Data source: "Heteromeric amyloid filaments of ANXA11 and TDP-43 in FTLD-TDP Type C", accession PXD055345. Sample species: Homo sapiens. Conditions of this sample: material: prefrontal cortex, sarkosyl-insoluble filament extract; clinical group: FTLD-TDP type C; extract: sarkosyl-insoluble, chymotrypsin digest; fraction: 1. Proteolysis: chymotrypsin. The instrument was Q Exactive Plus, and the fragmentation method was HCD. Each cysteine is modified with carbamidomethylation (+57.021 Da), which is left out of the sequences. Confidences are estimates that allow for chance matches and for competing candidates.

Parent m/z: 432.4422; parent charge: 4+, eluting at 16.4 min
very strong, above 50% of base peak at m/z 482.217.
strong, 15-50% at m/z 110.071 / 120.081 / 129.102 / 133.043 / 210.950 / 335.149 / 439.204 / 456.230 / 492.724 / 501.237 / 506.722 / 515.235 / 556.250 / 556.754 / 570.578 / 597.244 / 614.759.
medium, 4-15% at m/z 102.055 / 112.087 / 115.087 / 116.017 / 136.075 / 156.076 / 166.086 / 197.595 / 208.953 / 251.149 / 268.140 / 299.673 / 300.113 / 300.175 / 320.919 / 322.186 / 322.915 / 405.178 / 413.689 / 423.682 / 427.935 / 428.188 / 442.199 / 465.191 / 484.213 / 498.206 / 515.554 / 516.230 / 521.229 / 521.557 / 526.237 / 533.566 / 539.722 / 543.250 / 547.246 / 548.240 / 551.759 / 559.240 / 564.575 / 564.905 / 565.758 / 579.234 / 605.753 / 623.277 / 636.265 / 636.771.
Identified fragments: y1 166.09 | y2 322.19 | y3 482.22 | y4 597.24 | y9++ 556.25 | y10++ 636.27 | y13+++ 533.57 | b4 456.23 | b9++ 515.24 | b10++ 565.76 | b11++ 623.28 | b13+++ 521.23 | y3-NH3 465.19 | y4-H2O 579.23 | y9-H2O++ 547.25 | b2-NH3 268.14 | b4-NH3 439.20 | b6-H2O++ 335.15 | b7-NH3++ 413.69 | b8-NH3++ 442.20 | b9-NH3++ 506.72 | b10-H2O++ 556.75 | b11-NH3++ 614.76 | parent-H2O++++ 427.94 | parent-NH3++++ 428.19 | immonium E 102.06 | immonium R-NH3 112.09 | immonium F 120.08 | immonium C(cam) 133.04 | y10++ M+1 636.77
Assignment: QRGNCARGETDCRF
Match confidence: 99%
PTMs: only the fixed ones; Formula: C66H107N27O24S2; Monoisotopic mass: 1725.7424 Da; Precursor error: -1.5 ppm; Cleavages seen: 8 of 13; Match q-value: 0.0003; From protein: Muscleblind-like protein 2 (MBNL2, Q5VZF2); Location: 186-199; Protein's organism: Homo sapiens; Order taken from the database: R2-N4, A6-E9